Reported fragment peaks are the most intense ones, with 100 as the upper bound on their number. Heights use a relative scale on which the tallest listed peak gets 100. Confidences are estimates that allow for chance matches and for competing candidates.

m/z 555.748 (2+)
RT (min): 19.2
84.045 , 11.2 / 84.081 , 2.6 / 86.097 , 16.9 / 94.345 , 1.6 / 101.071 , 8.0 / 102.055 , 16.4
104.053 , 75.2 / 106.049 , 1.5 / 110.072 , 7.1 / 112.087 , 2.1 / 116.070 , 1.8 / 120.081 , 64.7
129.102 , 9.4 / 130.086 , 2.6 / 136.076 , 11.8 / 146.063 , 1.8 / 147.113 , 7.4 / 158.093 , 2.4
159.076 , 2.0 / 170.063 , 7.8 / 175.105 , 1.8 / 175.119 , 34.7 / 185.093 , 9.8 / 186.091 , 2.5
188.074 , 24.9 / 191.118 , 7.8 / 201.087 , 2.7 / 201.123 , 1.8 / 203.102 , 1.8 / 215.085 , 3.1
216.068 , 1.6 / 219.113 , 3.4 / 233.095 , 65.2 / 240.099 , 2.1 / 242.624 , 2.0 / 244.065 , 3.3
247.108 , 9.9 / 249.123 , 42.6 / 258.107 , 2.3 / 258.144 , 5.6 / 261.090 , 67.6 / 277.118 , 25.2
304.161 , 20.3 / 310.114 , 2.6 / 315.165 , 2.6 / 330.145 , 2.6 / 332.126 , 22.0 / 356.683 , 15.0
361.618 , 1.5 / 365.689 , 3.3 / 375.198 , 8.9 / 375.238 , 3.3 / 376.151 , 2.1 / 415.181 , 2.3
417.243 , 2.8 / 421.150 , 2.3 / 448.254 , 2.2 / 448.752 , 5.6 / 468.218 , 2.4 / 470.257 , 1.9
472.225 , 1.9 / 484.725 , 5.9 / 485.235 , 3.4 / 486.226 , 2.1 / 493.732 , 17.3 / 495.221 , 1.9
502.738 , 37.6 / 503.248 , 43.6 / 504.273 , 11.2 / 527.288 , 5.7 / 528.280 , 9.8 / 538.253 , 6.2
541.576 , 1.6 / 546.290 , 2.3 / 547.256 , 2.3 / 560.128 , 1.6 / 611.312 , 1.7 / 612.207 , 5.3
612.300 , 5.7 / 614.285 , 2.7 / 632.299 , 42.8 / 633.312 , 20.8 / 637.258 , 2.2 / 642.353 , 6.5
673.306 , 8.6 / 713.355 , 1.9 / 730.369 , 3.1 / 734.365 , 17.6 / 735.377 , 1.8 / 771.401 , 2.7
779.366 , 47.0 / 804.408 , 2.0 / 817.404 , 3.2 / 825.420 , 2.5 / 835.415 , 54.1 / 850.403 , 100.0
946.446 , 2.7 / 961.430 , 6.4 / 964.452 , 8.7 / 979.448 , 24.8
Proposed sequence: MEAFEQAER
P(correct): 99%
Modified residues: none
Protein match: 2-oxoisovalerate dehydrogenase subunit alpha, mitochondrial (BCKDHA, P12694)
Precursor neutral mass: 1109.481 Da
Fragment assignments: [(84.045, "E-H2O immonium"), (101.071, "Q immonium"), (102.055, "E immonium"), (104.053, "M immonium"), (112.087, "R-NH3 immonium"), (120.081, "F immonium"), (158.093, "y1-NH3"), (175.119, "y1"), (191.118, "internal AF-CO"), (201.087, "internal EA"), (219.113, "internal AF"), (233.095, "a2"), (240.099, "internal EQ-H2O"), (249.123, "internal FE-CO"), (258.107, "internal EQ"), (261.090, "b2"), (277.118, "internal FE"), (304.161, "y2"), (332.126, "b3"), (375.198, "y3"), (486.226, "y4-NH3"), (614.285, "y5-H2O"), (632.299, "y5"), (779.366, "y6"), (850.403, "y7"), (961.430, "y8-H2O"), (979.448, "y8")]

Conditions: The sample was taken from Homo sapiens. Recorded for this sample: run type: fraction series; strain: Hep3B; material: cells; health: hepatocellular carcinoma; method: Q Exactive, data-dependent LC-MS/MS; fraction: fraction 16. Fragmentation mode: HCD.